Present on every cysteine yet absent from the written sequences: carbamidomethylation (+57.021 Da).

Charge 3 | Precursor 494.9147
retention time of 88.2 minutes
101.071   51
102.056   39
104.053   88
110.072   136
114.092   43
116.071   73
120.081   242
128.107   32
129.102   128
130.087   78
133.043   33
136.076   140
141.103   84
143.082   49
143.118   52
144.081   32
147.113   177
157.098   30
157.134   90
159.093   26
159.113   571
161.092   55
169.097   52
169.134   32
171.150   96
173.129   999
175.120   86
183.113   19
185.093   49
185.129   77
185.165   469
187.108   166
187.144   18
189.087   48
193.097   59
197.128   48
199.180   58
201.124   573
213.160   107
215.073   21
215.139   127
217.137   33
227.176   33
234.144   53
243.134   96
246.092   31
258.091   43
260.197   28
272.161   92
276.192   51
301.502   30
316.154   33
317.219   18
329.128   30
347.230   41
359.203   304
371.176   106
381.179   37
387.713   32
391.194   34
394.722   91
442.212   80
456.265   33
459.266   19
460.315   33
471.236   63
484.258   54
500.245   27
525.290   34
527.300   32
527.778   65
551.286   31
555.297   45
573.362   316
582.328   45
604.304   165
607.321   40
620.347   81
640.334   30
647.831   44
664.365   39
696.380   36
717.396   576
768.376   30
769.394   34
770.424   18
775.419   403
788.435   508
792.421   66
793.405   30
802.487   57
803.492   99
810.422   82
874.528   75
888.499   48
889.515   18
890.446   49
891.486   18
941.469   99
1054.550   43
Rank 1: unknown
Measured neutral mass: 1481.722 Da

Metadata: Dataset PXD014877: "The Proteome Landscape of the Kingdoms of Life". Recorded for this sample: organism: Gallus gallus; fraction: high-pH fraction 7. Digestion was done with trypsin. MS/MS on Q Exactive, fragmentation by HCD.